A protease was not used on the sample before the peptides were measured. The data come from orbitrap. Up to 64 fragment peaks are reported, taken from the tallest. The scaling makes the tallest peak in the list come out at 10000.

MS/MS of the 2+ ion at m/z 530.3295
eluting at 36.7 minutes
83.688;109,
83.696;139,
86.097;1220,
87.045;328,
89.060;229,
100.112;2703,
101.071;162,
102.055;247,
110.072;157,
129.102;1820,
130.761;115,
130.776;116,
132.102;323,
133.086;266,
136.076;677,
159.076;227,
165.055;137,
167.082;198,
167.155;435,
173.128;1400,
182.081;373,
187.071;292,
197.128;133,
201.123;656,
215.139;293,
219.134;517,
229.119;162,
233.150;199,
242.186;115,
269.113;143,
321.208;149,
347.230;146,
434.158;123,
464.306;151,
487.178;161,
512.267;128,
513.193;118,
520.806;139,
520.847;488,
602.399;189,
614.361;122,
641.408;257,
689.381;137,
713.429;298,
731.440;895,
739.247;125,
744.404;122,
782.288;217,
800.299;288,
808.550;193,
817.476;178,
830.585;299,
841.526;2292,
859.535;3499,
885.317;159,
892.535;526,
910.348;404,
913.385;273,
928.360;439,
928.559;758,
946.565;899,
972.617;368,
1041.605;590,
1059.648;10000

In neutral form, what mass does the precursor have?
1058.644 Da, i.e. (m/z − 1.00728) × 2.

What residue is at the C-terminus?
Leucine or isoleucine, written L/I.

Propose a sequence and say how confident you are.
SLKERVKSL, 99%

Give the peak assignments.
- 132.102: y1
- 219.134: y2
- 347.230: y3
- 602.399: y5
- 731.440: y6
- 859.535: y7
- 972.617: y8
- 201.123: b2
- 614.361: b5
- 713.429: b6
- 841.526: b7
- 928.559: b8
- 215.139: y4-NH3++
- 173.128: a2
- 1059.648: precursor
- 86.097: immonium L/I
- 102.055: immonium E